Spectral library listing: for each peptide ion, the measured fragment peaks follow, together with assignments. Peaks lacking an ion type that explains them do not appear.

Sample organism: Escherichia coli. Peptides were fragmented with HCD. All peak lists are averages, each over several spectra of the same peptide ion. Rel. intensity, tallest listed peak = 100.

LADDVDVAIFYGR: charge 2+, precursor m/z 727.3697
120.081; 49 = imm(F)
136.076; 35 = imm(Y)
157.134; 60 = a2
175.120; 32 = y1
185.129; 57 = b2
300.156; 24 = b3
302.099; 21 = ADD internal
314.172; 20 = VDV internal
395.204; 19 = y3
542.273; 44 = y4
655.359; 34 = y5
825.464; 45 = y7
940.491; 100 = y8
1269.613; 40 = y11
Match confidence: 99%

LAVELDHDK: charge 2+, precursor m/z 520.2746
72.082; 48 = imm(V)
84.045; 4 = imm(E-H2O)
84.082; 13 = imm(K-NH3)
86.097; 100 = imm(L/I)
102.055; 5 = imm(E)
110.072; 14 = imm(H)
129.103; 15 = y1-H2O
130.086; 5 = y1-NH3
143.118; 13 = AV-CO internal
147.113; 9 = y1
157.134; 41 = a2
171.113; 7 = AV internal
185.129; 44 = b2
215.139; 5 = EL-CO internal
243.135; 3 = EL internal
244.131; 11 = y2-H2O
262.140; 6 = y2
284.198; 4 = b3
399.199; 18 = y3
428.213; 8 = y7^2+
463.733; 4 = y8^2+
514.226; 9 = y4
609.300; 3 = y5-H2O
627.311; 18 = y5
738.341; 8 = y6-H2O
756.353; 23 = y6
855.422; 20 = y7
926.459; 10 = y8
Match confidence: 99%

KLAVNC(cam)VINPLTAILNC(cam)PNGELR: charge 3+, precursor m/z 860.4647
102.056; 13 = imm(E)
175.120; 24 = y1
288.204; 18 = y2
417.250; 83 = y3
555.313; 16 = b10^2+
653.372; 18 = b12-H2O^2+
685.364; 71 = y6
688.891; 13 = b13-H2O^2+
785.435; 19 = b7
845.396; 40 = y7
898.523; 23 = b8
942.413; 12 = y8-NH3
959.438; 100 = y8
1012.564; 92 = b9
1072.522; 88 = y9
1185.605; 26 = y10
1256.642; 22 = y11
1357.694; 32 = y12
Match confidence: 99%

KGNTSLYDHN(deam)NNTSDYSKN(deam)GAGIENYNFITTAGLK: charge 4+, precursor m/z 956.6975
301.150; 19 = KN(deam)G internal
317.218; 23 = y3
388.255; 18 = y4
489.303; 21 = y5
508.743; 15 = b9^2+
566.257; 34 = b10^2+
590.351; 71 = y6
623.279; 19 = b11^2+
680.299; 20 = b12^2+
703.437; 70 = y7
719.305; 13 = b19^3+
722.315; 11 = b13-NH3^2+
730.823; 14 = b13^2+
831.854; 28 = b15^2+
850.505; 69 = y8
861.712; 17 = b24^3+
879.420; 33 = b8
913.380; 25 = b16^2+
952.193; 14 = prec-H2O^4+
952.453; 49 = prec-NH3^4+
952.693; 75 = prec-NH3^4+ iso1
952.942; 72 = prec-NH3^4+ iso2
964.546; 100 = y9
992.101; 13 = b27^3+
1016.482; 18 = b9
1020.953; 18 = b18^2+
1078.460; 18 = b19^2+
1127.610; 45 = y10
1131.509; 12 = b10
1182.568; 13 = y22^2+
1227.548; 19 = b23^2+
1228.528; 12 = b11-NH3
1241.655; 44 = y11
1347.144; 12 = y25^2+
1353.673; 12 = y12-NH3
1370.696; 46 = y12
1540.796; 13 = y14
1668.854; 16 = y16
1783.879; 13 = y17
Match confidence: 90%

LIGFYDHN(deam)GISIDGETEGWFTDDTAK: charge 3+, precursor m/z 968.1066
102.055; 21 = imm(E)
110.071; 45 = imm(H)
120.081; 56 = imm(F)
129.102; 49 = y1-H2O
130.087; 27 = y1-NH3
136.076; 54 = imm(Y)
147.113; 56 = y1
159.092; 41 = imm(W)
199.181; 100 = a2
200.140; 12 = y2-H2O
218.150; 20 = y2
227.176; 30 = b2
229.119; 16 = ID internal
244.109; 15 = GW internal
258.146; 12 = GIS internal
284.198; 16 = b3
319.198; 21 = y3
434.226; 26 = y4
549.255; 19 = y5
650.299; 45 = y6
797.368; 47 = y7
846.419; 12 = b7
1018.469; 17 = b9
1040.471; 29 = y9
1131.556; 12 = b10
1169.523; 12 = y10
Match confidence: 99%